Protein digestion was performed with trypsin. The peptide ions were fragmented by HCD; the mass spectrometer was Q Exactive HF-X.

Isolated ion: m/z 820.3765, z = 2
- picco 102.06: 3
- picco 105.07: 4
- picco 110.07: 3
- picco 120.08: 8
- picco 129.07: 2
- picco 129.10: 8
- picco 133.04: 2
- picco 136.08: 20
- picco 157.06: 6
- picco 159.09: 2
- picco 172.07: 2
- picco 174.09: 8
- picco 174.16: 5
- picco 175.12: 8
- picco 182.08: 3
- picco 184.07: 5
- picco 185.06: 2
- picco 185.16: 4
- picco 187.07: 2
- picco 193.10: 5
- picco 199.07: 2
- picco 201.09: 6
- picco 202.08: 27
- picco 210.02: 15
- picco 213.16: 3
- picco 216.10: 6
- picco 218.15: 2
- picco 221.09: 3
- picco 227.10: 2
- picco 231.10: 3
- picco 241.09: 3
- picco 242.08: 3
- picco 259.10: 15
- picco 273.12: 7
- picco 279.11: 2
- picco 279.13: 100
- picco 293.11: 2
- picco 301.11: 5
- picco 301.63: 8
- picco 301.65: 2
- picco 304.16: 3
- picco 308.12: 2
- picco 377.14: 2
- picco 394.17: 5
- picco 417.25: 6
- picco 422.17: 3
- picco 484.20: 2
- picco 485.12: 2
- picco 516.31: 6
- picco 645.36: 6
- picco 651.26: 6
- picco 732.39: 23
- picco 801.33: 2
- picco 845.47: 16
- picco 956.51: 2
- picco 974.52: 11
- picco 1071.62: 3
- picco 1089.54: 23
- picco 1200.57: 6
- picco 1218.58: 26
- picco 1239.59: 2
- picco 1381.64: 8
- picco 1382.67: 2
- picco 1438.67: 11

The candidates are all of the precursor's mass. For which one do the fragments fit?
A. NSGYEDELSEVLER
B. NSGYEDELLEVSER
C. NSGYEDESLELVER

NSGYEDELSEVLER, option A.

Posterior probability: 99%
Fragment assignments:
  102.06 immonium E
  136.08 immonium Y
  174.09 a(2)
  175.12 y(1)
  184.07 b(2)-H2O
  185.06 b(2)-NH3
  185.16 internal VL-CO
  193.10 internal GY-CO
  202.08 b(2)
  213.16 internal VL
  221.09 internal GY
  241.09 b(3)-H2O
  242.08 b(3)-NH3
  259.10 b(3)
  293.11 internal YE
  304.16 y(2)
  308.12 internal SGY
  394.17 a(4)
  417.25 y(3)
  422.17 b(4)
  516.31 y(4)
  645.36 y(5)
  732.39 y(6)
  845.47 y(7)
  956.51 y(8)-H2O
  974.52 y(8)
  1089.54 y(9)
  1200.57 y(10)-H2O
  1218.58 y(10)
  1381.64 y(11)
  1438.67 y(12)